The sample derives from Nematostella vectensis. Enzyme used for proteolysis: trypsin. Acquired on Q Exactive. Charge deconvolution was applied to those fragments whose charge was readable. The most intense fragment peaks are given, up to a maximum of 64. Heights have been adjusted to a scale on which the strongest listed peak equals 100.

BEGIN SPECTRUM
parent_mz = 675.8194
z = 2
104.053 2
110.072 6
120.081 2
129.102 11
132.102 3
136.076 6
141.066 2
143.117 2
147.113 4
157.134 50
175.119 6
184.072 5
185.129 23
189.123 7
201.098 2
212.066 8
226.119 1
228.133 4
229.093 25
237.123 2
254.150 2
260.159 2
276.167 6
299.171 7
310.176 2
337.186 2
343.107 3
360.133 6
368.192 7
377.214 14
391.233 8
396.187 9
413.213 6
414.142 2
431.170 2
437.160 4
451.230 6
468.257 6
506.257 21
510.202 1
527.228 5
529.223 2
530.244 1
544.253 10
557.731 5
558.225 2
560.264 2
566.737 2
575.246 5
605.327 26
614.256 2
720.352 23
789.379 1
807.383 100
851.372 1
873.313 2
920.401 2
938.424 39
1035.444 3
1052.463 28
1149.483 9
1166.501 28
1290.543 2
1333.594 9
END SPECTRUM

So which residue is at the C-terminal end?
It is arginine (R).

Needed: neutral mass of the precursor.
Taking the proton mass 1.00728 off the m/z and then multiplying by 2 gives 1349.624 Da.

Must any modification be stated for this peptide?
No modification to report.

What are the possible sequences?
ALNNMSDVETTR, 0.99

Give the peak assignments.
  175.119 y(1) +R
  276.167 y(2) +T
  377.214 y(3) +T
  506.257 y(4) +E
  605.327 y(5) +V
  720.352 y(6) +D
  807.383 y(7) +S
  938.424 y(8) +M
  1052.463 y(9) +N
  1166.501 y(10) +N
  185.129 b(2) +AL
  299.171 b(3) +N
  413.213 b(4) +N
  544.253 b(5) +M
  789.379 y(7)-H2O
  1035.444 y(9)-NH3
  1149.483 y(10)-NH3
  575.246 y(10)-NH3^2+
  396.187 b(4)-NH3
  527.228 b(5)-NH3
  614.256 b(6)-NH3
  157.134 a(2)
  201.098 int(NN-CO)
  228.133 int(LN)
  229.093 int(NN)
  360.133 int(NNM)
  104.053 immonium M

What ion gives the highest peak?
m/z 807.383 is assigned as y(7), that is, the last 7 residues (SDVETTR), charge 1+.